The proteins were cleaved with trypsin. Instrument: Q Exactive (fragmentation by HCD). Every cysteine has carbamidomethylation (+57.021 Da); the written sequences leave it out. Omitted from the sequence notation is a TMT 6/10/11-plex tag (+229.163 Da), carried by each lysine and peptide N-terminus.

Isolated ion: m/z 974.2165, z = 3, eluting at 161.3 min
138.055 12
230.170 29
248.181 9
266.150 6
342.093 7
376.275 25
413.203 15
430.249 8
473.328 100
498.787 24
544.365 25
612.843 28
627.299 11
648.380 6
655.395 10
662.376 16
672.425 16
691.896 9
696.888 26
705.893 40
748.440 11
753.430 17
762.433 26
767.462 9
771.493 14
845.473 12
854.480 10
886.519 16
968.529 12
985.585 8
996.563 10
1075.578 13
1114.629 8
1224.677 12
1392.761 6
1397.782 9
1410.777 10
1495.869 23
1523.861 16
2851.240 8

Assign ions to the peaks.
ion	m/z
y1+ +K	376.275
y2+ +P	473.328
y3+ +A	544.365
y4+ +Q	672.425
y5+ +V	771.493
y6+ +D	886.519
y7+ +V	985.585
y8+ +E	1114.629
y11+ +PSV	1397.782
b2+ +AE	430.249
b7+	996.563
b7++	498.787
b9+ +VE	1224.677
b9++	612.843
b10++ +V	662.376
b11+ +S	1410.777
b11++	705.893
b12+ +L	1523.861
b12++	762.433
b14++ +PS	854.480
b16++ +VE	968.529
b18++ +VD	1075.578
y4-NH3+	655.395
b5-NH3+	767.462
b11-H2O+	1392.761
b11-H2O++	696.888
b12-H2O++	753.430
b14-H2O++	845.473
a12+	1495.869
int(PSVE)	413.203
int(PDVEVS)	627.299
cleaved tag	230.170

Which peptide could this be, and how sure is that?
- AEVRVPDVEVSLPSVEVDVQAPK | very strong

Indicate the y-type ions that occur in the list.
y1, y2, y3, y4, y5, y6, y7, y8 and y11.

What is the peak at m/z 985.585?
The peak at m/z 985.585 is assigned to y7+, which represents the last 7 residues (VDVQAPK), charge 1+.

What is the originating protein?
Protein AHNAK2 (AHNAK2, Q8IVF2), residues 3590 to 3612.

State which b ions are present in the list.
b2, b7, b9, b10, b11, b12, b14, b16 and b18.